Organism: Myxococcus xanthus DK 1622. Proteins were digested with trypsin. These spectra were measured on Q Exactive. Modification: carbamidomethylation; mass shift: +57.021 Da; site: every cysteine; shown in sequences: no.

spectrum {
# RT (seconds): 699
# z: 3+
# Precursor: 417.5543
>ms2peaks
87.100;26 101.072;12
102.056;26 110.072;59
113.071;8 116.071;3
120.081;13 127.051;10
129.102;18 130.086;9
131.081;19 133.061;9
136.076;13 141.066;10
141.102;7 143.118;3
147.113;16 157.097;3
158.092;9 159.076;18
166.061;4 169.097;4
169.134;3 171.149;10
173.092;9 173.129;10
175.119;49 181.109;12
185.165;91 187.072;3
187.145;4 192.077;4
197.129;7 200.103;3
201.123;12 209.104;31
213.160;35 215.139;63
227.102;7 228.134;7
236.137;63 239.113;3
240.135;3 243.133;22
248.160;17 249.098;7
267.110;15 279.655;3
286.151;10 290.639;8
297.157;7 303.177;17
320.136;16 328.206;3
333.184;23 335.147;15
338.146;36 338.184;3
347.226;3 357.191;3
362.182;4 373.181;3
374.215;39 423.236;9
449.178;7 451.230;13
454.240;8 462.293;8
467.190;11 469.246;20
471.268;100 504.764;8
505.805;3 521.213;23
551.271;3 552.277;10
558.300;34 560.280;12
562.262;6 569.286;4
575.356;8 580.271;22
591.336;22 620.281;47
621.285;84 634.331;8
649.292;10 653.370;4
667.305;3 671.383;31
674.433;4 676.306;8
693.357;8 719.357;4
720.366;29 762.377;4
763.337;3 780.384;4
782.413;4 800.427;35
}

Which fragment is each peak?
175.119 -> y1; 303.177 -> y2; 374.215 -> y3; 471.268 -> y4; 236.137 -> y4^2; 558.300 -> y5; 279.655 -> y5^2; 671.383 -> y6; 800.427 -> y7; 469.246 -> y8^2; 504.764 -> y9^2; 569.286 -> y10^2; 243.133 -> b2; 451.230 -> b4; 580.271 -> b5; 290.639 -> b5^2; 693.357 -> b6; 780.384 -> b7; 158.092 -> y1-17; 286.151 -> y2-17; 357.191 -> y3-17; 454.240 -> y4-17; 653.370 -> y6-18; 782.413 -> y7-18; 560.280 -> y10-18^2; 562.262 -> b5-18; 762.377 -> b7-18; 215.139 -> a2; 423.236 -> a4; 552.277 -> a5; 141.102 -> internal-PA-28; 169.097 -> internal-PA; 173.129 -> internal-LS-28; 181.109 -> internal-AH-28; 200.103 -> internal-AQ; 201.123 -> internal-LS; 209.104 -> internal-AH; 239.113 -> internal-HE-28; 249.098 -> internal-HE-18; 267.110 -> internal-HE; 297.157 -> internal-PAQ; 320.136 -> internal-EAH-18; 338.146 -> internal-EAH; 467.190 -> internal-EAHE; 101.072 -> Imm-Q; 102.056 -> Imm-E; 110.072 -> Imm-H

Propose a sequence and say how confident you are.
LEAHELSPAQR
Confidence: 99%